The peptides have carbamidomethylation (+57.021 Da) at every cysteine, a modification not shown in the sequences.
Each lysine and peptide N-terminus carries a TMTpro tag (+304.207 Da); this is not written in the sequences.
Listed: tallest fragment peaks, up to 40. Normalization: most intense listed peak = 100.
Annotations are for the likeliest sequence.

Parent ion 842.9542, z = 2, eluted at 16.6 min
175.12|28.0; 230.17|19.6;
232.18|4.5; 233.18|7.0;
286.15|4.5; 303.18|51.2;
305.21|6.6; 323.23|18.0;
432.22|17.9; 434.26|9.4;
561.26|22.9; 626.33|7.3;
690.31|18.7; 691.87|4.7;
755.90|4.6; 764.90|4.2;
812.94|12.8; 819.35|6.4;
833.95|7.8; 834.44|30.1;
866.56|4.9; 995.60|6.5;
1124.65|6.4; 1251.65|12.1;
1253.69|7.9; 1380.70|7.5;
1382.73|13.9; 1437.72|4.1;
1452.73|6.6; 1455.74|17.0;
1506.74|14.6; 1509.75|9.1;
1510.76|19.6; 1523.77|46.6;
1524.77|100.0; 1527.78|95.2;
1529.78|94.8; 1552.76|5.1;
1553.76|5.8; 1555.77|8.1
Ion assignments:
y1 175.12
y2 303.18
y3 432.22
y4 561.26
y5 690.31
y6 819.35
y7 1251.65
y7^2+ 626.33
b1 434.26
b2 866.56
b3 995.60
b4 1124.65
b5 1253.69
b6 1382.73
b6^2+ 691.87
b7^2+ 755.90
y2-NH3 286.15
p-H2O^2+ 833.95
p-NH3^2+ 834.44
intact tag 305.21
Peptide: EKEEEEQR, 99%
Mods: only the fixed ones
Monoisotopic mass: 1683.8925 Da
Bond coverage: 7 of 7
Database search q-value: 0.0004

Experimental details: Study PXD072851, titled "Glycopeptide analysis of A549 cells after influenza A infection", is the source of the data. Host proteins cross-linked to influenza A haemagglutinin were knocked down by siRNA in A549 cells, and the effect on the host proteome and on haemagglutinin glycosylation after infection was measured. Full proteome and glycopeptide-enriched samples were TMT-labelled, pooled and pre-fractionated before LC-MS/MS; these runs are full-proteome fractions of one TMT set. Conditions of this sample: organism: Homo sapiens; influenza A virus; strain: A549; material: cells; fraction: F13. The sample was digested using trypsin. Fragmentation type: HCD.